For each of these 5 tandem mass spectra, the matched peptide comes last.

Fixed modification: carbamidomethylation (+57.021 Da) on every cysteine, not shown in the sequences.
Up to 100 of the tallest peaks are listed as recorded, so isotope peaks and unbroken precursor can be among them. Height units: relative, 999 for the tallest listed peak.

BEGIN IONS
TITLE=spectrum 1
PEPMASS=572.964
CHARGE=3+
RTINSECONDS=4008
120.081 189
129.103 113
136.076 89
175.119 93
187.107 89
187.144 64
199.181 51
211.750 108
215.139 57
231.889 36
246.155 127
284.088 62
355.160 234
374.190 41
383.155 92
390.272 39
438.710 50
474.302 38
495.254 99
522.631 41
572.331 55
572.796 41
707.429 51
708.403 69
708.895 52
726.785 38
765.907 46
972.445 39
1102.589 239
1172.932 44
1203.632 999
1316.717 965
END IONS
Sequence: EGDVLTLLESEREAR (confidence 99%)
Mods: none | Elemental formula: C71H121N21O28 | Explained intensity: 69% | Precursor neutral mass: 1715.870 Da
Identified fragments:
1203.632	y10
1316.717	y11
1102.589	y9
246.155	y2
495.254	y8^2
175.119	y1
383.155	b4-18
708.403	y12^2
187.144	int. LT-28
284.088	b3-18
215.139	int. LT
438.710	y7^2
765.907	y13^2
374.190	y6^2

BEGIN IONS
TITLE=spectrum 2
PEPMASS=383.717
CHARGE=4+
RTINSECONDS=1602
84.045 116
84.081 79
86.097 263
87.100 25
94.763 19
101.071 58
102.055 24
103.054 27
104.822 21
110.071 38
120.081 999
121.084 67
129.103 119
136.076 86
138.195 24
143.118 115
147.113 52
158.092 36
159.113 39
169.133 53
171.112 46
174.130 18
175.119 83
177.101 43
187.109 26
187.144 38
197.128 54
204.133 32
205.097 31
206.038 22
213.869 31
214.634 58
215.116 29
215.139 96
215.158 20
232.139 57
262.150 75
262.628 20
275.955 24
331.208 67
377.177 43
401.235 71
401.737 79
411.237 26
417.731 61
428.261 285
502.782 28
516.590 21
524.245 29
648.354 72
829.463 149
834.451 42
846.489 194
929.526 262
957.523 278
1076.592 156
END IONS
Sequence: TRSSRAGLQFPVGR (confidence 90%)
Mods: none | Elemental formula: C65H110N24O19 | Explained intensity: 63% | Precursor neutral mass: 1530.839 Da
Identified fragments:
120.081	Imm-F
428.261	y4
957.523	b9
86.097	Imm-L/I
929.526	a9
829.463	b8
84.045	Imm-Q-17
143.118	int. GL-28
175.119	y1
331.208	y3
121.084	Imm-F 13C
101.071	Imm-Q
214.634	y4^2
232.139	y2
197.128	int. PV
169.133	int. PV-28
171.112	int. GL
158.092	y1-17
215.116	y2-17
411.237	y4-17
87.100	Imm-L/I 13C

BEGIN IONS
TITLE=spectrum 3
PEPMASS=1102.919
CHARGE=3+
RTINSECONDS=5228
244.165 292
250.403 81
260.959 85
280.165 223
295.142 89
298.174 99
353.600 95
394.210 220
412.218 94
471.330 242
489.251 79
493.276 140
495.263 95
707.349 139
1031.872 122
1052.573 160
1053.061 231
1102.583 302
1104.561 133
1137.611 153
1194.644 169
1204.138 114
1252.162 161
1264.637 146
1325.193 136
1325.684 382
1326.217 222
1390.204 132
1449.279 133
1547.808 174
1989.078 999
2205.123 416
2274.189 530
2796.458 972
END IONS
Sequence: VNPTVFFDIAVDGEPLGRVSFELFADKVPK (confidence 90%)
Mods: none | Elemental formula: C155H236N36O44 | Explained intensity: 68% | Precursor neutral mass: 3305.735 Da
Identified fragments:
1989.078	y18
2796.458	y25
2274.189	y21
1325.684	b24^2
244.165	y2
471.330	y4
280.165	int. PTV-18
394.210	b4-18
1252.162	b23^2
1052.573	y19^2
1137.611	y21^2
493.276	b5-18
1325.193	y24^2
1104.561	b10
1390.204	y25-17^2
298.174	int. PTV
495.263	int. TVFF
412.218	b4
295.142	int. FF

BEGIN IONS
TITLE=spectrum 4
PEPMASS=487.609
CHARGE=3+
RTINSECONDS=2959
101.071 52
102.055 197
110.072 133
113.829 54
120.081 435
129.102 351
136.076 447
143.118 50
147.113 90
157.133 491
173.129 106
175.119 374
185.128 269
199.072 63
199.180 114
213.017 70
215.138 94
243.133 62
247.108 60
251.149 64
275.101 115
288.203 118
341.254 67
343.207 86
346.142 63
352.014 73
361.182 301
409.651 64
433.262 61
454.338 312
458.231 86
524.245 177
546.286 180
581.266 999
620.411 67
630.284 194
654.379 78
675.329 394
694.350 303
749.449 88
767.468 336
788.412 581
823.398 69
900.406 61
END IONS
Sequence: KLVIPSELGYGER (confidence 99%)
Mods: none | Elemental formula: C66H109N17O20 | Explained intensity: 46% | Precursor neutral mass: 1459.805 Da
Identified fragments:
581.266	y5
136.076	Imm-Y
175.119	y1
767.468	b7
454.338	b4
694.350	y6
361.182	y3
102.055	Imm-E
524.245	y4
215.138	int. EL-28
749.449	b7-18
823.398	y7
341.254	b3
620.411	b6-18
243.133	int. EL

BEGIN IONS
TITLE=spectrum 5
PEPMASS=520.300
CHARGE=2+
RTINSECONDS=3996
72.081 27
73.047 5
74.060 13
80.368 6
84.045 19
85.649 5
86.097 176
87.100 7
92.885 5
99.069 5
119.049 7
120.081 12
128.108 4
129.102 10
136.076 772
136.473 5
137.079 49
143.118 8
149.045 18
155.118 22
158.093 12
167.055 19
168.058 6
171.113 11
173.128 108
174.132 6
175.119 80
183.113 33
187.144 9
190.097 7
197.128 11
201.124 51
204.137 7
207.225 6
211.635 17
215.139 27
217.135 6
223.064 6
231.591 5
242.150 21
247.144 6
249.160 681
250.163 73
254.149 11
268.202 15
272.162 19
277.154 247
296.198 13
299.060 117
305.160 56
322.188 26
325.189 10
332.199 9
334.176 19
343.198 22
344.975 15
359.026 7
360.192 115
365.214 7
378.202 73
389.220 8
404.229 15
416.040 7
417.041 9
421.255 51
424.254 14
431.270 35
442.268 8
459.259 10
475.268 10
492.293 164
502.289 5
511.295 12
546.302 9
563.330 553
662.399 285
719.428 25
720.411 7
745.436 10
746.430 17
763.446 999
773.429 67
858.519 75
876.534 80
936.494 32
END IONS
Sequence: YLTVAAVFR (confidence 99%)
Mods: none | Elemental formula: C50H78N12O12 | Explained intensity: 89% | Precursor neutral mass: 1038.585 Da
Identified fragments:
763.446	y7
136.076	Imm-Y
249.160	a2
563.330	y5
662.399	y6
277.154	b2
86.097	Imm-L/I
492.293	y4
360.192	b3-18
173.128	int. TV-28
876.534	y8
175.119	y1
858.519	y8-18
378.202	b3
250.163	a2 13C
305.160	y2-17
201.124	int. TV
421.255	y3
137.079	Imm-Y 13C
183.113	int. TV-18
72.081	Imm-V
215.139	int. LT
322.188	y2
343.198	int. TVAA
242.150	int. VAA
272.162	int. TVA
404.229	y3-17
74.060	Imm-T
158.093	y1-17
511.295	precursor-18^2
120.081	Imm-F
171.113	int. VA
254.149	int. TVA-18
197.128	int. LT-18
459.259	b4-18
475.268	y4-17
745.436	y7-18
187.144	int. LT-28
546.302	y5-17
143.118	int. VA-28
389.220	int. AAVF
87.100	Imm-L/I 13C
174.132	int. TV-28 13C
247.144	int. VF

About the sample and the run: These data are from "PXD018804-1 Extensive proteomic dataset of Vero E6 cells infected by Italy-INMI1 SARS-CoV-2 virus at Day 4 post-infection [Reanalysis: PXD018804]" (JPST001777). The sample was digested using trypsin. MS instrument: Q Exactive HF.